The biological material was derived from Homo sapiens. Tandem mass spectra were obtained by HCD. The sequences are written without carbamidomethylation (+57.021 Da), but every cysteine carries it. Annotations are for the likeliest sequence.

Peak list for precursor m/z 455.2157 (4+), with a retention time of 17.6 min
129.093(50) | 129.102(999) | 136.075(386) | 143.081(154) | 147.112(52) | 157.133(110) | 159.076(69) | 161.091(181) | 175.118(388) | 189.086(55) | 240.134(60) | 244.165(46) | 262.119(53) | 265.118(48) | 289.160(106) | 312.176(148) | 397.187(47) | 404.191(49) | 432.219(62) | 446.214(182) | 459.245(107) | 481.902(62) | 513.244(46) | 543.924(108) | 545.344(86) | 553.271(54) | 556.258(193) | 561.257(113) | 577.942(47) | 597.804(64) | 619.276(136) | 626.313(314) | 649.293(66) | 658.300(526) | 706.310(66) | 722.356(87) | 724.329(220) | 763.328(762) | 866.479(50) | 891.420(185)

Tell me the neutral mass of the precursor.
Computed: 1816.834 Da. Method: (m/z − 1.00728) × 4.

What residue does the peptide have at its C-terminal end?
R, arginine.

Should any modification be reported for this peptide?
Negative.

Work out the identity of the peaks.
mz,ion
175.118,y1 +R
312.176,y2 +H
459.245,y3 +F
619.276,y4 +C
706.310,y5 +S
763.328,y6 +G
891.420,y7 +K
446.214,y7^2
556.258,y9^2 +GY
658.300,y11^2 +GF
722.356,y12^2 +K
481.902,y12^3
543.924,y14^3 +GE
189.086,b2 +ST
649.293,y11-H2O^2
161.091,a2
159.076,int(TG)
262.119,int(GFG)
136.075,imm. Y

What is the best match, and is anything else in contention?
STGEKGFGYKGSCFHR
Assignment confidence: confident, 99%
Competing matches: none found